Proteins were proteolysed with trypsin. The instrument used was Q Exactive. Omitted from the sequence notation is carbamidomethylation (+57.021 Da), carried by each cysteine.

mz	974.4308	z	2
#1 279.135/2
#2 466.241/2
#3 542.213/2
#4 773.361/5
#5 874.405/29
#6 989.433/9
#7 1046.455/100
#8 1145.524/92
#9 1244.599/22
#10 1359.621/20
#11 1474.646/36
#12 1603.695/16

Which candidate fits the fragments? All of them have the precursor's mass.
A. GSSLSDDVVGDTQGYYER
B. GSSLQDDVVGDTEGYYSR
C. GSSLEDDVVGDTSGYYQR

C, sequence GSSLEDDVVGDTSGYYQR. Matching the b and y ions to the spectrum gives 1 for A, 1 for B and 10 for C.

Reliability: 99%
Peak identities: 1046.455 -> y9, 1145.524 -> y10, 1474.646 -> y13, 874.405 -> y7, 1244.599 -> y11, 1359.621 -> y12, 1603.695 -> y14, 989.433 -> y8, 773.361 -> y6, 466.241 -> y3